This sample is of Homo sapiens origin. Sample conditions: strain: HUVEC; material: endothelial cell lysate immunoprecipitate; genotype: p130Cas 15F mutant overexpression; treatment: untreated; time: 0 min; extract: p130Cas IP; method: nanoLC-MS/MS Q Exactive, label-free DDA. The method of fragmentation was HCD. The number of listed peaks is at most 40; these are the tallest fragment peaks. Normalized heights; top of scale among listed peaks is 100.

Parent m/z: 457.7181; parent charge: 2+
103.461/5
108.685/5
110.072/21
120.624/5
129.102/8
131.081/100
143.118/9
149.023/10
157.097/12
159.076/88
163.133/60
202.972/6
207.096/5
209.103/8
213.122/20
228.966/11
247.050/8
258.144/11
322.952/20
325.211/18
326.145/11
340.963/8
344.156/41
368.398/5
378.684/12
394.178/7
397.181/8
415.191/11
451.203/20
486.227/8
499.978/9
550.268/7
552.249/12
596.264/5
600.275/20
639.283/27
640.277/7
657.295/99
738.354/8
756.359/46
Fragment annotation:
* 110.072 = Imm-H
* 129.102 = VG-CO internal
* 131.081 = a2
* 157.097 = VG internal
* 159.076 = b2
* 207.096 = y2
* 209.103 = AH internal
* 258.144 = b3
* 326.145 = y3-H2O
* 344.156 = y3
* 378.684 = y8++
* 397.181 = y4-H2O
* 415.191 = y4
* 486.227 = y5
* 600.275 = y6
* 639.283 = y7-H2O
* 640.277 = y7-NH3
* 657.295 = y7
* 738.354 = y8-H2O
* 756.359 = y8
Candidate: SAVGNAAHTS
Probability correct: 99%
Close rivals: none
Modifications: none; Intensity explained: 69%; From protein: Breast cancer anti-estrogen resistance protein 1 (BCAR1, P56945); Measured neutral mass: 913.422 Da; Order taken from the database: S1-A2, T9-S10